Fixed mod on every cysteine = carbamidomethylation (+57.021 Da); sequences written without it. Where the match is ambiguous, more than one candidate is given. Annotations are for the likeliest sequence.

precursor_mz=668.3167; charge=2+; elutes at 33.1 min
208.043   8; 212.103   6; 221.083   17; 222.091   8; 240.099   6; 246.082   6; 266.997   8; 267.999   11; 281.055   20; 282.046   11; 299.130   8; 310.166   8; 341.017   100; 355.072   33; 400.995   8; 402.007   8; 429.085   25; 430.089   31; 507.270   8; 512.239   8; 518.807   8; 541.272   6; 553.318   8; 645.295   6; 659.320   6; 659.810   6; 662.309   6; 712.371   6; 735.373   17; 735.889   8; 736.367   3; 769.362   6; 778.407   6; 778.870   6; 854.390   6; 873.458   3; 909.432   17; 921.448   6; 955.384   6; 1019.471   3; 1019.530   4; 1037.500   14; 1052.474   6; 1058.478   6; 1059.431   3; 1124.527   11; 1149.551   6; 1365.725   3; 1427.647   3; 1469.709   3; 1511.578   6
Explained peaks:
735.37 → y6
909.43 → y8
1037.50 → y9
1124.53 → y10
212.10 → b2
299.13 → b3
1019.47 → y9-H2O
659.32 → p-H2O++
659.81 → p-NH3++
Ranking:
- NPSQSSIDSLCK [probable]
Modified residues: only the fixed ones
Elemental formula: C53H90N16O22S
Theoretical neutral mass: 1334.6136 Da
Mass error: +3.9 ppm
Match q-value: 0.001
Measured neutral mass: 1334.619 Da

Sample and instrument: Sample organism: Oncorhynchus mykiss. Posterior intestinal mucosa scraped, pooled from 3 fish, lysed in urea/thiourea/CHAPS buffer, FASP digestion with trypsin/Lys-C, iRT peptides spiked; microflow C18 LC on TripleTOF 5600+, information-dependent acquisition (Top-40) for library, SWATH for quantification. Protease: trypsin. Measurements were performed with TripleTOF 5600 as the instrument.